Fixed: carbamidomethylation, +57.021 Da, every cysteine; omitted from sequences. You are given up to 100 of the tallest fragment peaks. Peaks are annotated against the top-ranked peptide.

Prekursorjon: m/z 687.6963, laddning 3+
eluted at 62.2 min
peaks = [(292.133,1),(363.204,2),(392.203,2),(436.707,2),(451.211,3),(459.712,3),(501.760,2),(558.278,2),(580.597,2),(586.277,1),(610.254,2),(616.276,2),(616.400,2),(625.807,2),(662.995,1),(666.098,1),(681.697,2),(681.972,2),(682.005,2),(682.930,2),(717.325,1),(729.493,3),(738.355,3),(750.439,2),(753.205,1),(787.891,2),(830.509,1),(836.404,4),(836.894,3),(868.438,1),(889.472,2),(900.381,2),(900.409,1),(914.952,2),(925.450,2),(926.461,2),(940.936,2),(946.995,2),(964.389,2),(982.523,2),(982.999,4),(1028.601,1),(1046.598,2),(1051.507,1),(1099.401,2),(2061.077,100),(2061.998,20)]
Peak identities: {"616.400": "y6", "729.493": "y7", "1046.598": "y10", "750.439": "y14 2+", "889.472": "y16 2+", "946.995": "y17 2+", "982.523": "y18 2+", "459.712": "b8 2+", "616.276": "b11 2+", "1028.601": "y10-H2O", "900.409": "b8-H2O", "681.697": "parent-H2O 3+", "2061.077": "parent"}
Candidate peptides:
#1 PADYDKIDPTDTISIVGLK, 0.90
Formula: C92H149N21O32
Calculated monoisotopic mass: 2060.0678 Da
Intensity explained: 59%
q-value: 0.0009
Protein: Aconitate hydratase, mitochondrial (CHLRE_01g042750v5, A0A2K3E7I5)
Location: 756-774
Organism: Chlamydomonas reinhardtii
Precursor neutral mass: 2060.067 Da
Order not shown by the fragments: Y4-D5, K6-D8, T10-D11, S14-K19

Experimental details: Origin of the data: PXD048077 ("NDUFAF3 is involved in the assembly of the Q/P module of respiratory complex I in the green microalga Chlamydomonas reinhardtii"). organism=Chlamydomonas reinhardtii. Proteins were subjected to digestion with trypsin. The instrument in this experiment was Q Exactive.